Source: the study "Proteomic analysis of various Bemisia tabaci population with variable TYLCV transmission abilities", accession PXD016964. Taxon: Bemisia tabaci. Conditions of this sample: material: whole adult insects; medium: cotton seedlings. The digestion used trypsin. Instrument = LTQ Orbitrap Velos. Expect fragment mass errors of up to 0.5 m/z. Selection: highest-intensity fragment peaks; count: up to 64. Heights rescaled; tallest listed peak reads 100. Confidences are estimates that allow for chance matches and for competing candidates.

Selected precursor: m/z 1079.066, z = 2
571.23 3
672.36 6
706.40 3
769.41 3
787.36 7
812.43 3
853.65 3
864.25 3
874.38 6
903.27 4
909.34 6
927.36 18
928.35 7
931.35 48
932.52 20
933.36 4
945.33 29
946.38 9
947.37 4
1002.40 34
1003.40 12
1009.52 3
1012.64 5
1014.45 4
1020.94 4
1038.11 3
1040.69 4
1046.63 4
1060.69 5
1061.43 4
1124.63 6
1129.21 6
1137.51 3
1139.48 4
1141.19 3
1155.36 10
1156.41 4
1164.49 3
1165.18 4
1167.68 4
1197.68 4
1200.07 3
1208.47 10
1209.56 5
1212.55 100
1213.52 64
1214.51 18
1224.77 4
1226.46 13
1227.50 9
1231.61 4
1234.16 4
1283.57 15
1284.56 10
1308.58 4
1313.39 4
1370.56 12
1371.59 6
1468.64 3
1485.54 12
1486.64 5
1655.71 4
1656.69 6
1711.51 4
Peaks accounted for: 706.40 is y7, 931.35 is y9 +PQ, 1002.40 is y10 +A, 1212.55 is y12 +PI, 1283.57 is y13 +A, 1370.56 is y14 +S, 1485.54 is y15 +D, 1655.71 is y17 +GL, 787.36 is b8, 874.38 is b9 +S, 945.33 is b10 +A, 1155.36 is b12 +PI, 1226.46 is b13 +A, 1468.64 is y15-NH3, 927.36 is b10-H2O, 1137.51 is b12-H2O, 1208.47 is b13-H2O, 1014.45 is a11, 928.35 is b10-H2O 13C, 932.52 is y9 13C, 946.38 is b10 13C, 1003.40 is y10 13C, 1156.41 is b12 13C, 1209.56 is b13-H2O 13C, 1213.52 is y12 13C, 1227.50 is b13 13C, 1284.56 is y13 13C, 1371.59 is y14 13C, 1486.64 is y15 13C
Leading candidate: MADIAGLDSAPIAPQLFGNAGK (90%)
Mods: none; Formula: C95H153N25O30S; Share of listed intensity explained: 76%; Bonds covered: 8 of 21; From protein: Sterol carrier protein 2 (BEMITA_LOCUS4304, A0A9P0F0X0); Position in protein: 139-160; Stretches of unproven order: M1-A5, G6-L7, P11-I12, P14-Q15, L16-K22